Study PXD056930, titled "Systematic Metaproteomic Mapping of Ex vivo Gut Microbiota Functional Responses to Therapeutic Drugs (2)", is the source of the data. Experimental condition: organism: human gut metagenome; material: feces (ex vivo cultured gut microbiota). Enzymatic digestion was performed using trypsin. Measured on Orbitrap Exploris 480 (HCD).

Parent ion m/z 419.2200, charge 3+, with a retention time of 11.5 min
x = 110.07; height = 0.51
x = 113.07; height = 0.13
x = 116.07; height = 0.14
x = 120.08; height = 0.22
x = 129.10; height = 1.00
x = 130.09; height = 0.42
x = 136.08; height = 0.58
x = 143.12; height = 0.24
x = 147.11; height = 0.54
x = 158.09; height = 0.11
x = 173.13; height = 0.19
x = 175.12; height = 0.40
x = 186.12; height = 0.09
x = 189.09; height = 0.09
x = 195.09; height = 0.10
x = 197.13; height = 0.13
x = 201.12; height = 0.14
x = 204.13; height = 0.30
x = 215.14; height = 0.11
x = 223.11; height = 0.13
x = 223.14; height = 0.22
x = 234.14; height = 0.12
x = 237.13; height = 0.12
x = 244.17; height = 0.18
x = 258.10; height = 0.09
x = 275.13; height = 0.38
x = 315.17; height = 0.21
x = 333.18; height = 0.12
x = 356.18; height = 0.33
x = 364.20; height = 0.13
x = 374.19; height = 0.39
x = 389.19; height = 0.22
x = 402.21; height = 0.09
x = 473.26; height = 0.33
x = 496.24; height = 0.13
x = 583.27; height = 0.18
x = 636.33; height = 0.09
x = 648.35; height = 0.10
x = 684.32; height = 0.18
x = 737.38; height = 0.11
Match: HHVVVTSYEGK [very high, 99%]
PTMs: none; Formula: C56H86N16O17; Error: +2.0 ppm; Intensity explained: 67%; Backbone bonds with an ion: 9 of 10; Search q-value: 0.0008; Observed mass: 1254.638 Da; Order not shown by the fragments: none
Assignments:
110.07: immonium H
129.10: y1-H2O+
130.09: y1-NH3+
136.08: immonium Y
147.11: y1+
173.13: int VT-CO
186.12: y2-H2O+
189.09: int TS
201.12: int VT
204.13: y2+
237.13: b4++
275.13: b2+
315.17: y3-H2O+
333.18: y3+
356.18: b3-H2O+
374.19: b3+
473.26: b4+
496.24: y4+
583.27: y5+
684.32: y6+